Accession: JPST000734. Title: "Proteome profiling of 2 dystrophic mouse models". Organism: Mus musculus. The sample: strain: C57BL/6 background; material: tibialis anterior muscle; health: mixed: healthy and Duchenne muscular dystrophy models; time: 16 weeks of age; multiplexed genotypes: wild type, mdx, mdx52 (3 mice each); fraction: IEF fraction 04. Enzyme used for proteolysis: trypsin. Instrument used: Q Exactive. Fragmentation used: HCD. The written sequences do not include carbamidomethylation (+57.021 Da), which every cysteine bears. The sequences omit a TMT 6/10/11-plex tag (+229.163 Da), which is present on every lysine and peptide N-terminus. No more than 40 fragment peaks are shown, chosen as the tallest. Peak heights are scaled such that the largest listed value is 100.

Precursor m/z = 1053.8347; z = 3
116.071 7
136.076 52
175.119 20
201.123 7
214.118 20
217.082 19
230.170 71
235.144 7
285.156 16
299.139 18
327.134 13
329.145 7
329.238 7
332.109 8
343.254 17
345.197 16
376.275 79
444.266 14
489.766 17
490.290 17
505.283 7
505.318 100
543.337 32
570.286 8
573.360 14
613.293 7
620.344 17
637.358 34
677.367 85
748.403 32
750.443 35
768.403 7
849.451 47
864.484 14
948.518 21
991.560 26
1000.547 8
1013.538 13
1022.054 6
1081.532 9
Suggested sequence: IM[+15.9949]FINNCSLTDDSEYYVTAGDEK (99%)
Modified residues: oxidation on M2
Molecular formula: C131[13C]8H213N29[15N]2O48S2
Monoisotopic mass: 3158.4830 Da
Mass error: -0.2 ppm
Bond coverage: 12 of 22
Neutral mass: 3158.482 Da
Fragment assignments: {"505.32": "y2", "677.37": "y4", "376.28": "y1", "230.17": "intact tag", "136.08": "Y immonium", "849.45": "y6", "750.44": "b4", "637.36": "b3", "748.40": "y5", "948.52": "y7", "217.08": "internal-TD", "299.14": "internal-YY-CO", "343.25": "b1", "620.34": "y3", "490.29": "b2", "864.48": "b5", "573.36": "b3-CH4SO", "327.13": "internal-YY", "332.11": "internal-TDD", "201.12": "internal-SL"}